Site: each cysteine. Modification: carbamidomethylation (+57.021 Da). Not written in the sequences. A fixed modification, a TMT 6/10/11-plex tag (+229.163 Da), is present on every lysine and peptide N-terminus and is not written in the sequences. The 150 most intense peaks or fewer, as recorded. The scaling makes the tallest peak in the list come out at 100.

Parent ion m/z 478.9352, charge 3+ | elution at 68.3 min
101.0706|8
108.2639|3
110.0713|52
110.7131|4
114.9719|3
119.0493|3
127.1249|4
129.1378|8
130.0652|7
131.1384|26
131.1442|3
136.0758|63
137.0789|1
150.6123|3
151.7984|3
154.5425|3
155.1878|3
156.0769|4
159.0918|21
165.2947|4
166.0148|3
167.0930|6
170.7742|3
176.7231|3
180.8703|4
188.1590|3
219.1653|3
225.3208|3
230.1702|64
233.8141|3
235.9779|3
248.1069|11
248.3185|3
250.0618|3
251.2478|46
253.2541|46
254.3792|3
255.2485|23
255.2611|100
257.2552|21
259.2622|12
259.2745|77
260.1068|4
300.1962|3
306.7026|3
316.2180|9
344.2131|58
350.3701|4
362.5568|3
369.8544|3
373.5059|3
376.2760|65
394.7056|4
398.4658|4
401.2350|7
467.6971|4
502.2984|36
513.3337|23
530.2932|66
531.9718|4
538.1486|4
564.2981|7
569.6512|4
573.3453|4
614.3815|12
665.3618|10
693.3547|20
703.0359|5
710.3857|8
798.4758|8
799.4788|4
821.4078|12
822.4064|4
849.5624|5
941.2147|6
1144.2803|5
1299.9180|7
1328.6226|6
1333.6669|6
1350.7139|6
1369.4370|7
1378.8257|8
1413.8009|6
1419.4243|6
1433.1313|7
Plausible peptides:
1. NWYQTHK, probability 0.95
Modified residues: only the fixed ones
Chemical formula: C61[13C]8H101N15[15N]2O16
Theoretical neutral mass: 1433.7821 Da
Bond coverage: 6 of 6
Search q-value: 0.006
Neutral mass: 1433.784 Da
Fragment annotation: 376.2760 -> y1, 513.3337 -> y2, 614.3815 -> y3, 344.2131 -> b1, 530.2932 -> b2, 693.3547 -> b3, 821.4078 -> b4, 316.2180 -> a1, 502.2984 -> a2, 665.3618 -> a3, 101.0706 -> imm Q, 110.0713 -> imm H, 136.0758 -> imm Y, 159.0918 -> imm W, 230.1702 -> whole tag, 127.1249 -> reporter ion, 129.1378 -> reporter ion, 131.1384 -> reporter ion, 131.1442 -> reporter ion, 137.0789 -> imm Y 13C, 822.4064 -> b4 13C

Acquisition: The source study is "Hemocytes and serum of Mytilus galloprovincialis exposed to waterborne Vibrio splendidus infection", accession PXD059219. Organism(s): Mytilus galloprovincialis. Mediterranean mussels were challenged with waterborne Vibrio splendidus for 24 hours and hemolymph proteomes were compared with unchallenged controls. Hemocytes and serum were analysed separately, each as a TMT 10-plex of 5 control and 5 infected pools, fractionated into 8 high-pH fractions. Hemolymph pools centrifuged into hemocytes and serum; urea/thiourea/CHAPS lysis, acetone precipitation, TCEP/IAA, trypsin digestion; TMT-10plex labelling (5 control, 5 infected), high-pH reversed-phase fractionation into 8 fractions; nanoLC-MS/MS on LTQ-Orbitrap Elite. Conditions of this sample: run type: fraction series; material: hemocytes; tmt mix: 5 control and 5 Vibrio splendidus infected pools; fraction: high pH fraction 7. The digestion used trypsin. Measured on LTQ Orbitrap Elite.